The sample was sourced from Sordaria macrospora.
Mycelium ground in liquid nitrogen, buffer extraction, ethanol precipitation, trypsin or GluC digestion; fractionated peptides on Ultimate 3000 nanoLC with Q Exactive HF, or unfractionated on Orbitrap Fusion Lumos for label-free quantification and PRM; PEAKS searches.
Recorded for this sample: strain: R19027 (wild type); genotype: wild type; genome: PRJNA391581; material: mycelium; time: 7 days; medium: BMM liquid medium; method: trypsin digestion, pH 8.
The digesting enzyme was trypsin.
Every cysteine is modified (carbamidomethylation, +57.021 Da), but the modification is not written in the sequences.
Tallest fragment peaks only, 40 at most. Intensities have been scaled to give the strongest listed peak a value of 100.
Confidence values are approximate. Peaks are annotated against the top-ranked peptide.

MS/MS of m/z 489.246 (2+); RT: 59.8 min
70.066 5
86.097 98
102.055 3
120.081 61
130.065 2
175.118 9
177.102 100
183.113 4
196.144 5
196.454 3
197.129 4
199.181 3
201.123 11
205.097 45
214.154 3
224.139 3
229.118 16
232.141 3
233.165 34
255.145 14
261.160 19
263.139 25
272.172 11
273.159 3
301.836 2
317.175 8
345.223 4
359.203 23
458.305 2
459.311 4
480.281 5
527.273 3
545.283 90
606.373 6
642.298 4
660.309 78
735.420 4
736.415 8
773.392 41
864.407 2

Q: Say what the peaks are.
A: [(175.12, "y1 +R"), (272.17, "y2 +P"), (359.20, "y3 +S"), (545.28, "y4 +W"), (660.31, "y5 +D"), (773.39, "y6 +L"), (205.10, "b2 +GF"), (255.15, "y2-NH3"), (527.27, "y4-H2O"), (642.30, "y5-H2O"), (177.10, "a2"), (201.12, "internal LD-CO"), (229.12, "internal LD"), (233.17, "internal FL-CO"), (261.16, "internal FL"), (70.07, "immonium P"), (86.10, "immonium L/I"), (120.08, "immonium F")]

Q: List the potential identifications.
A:
1) GFLDWSPR (99%)

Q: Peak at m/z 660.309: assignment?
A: The peak at m/z 660.309 is the ion y5, which here means the last 5 residues (DWSPR), charge 1+.

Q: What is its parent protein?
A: Ribosome assembly protein 1 (SMACR_00094, A0A8S8ZSA5), residues 936 to 943.

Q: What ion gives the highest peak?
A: The peak at m/z 177.102 comes from a2, that is, the first 2 residues (GF), charge 1+, minus CO.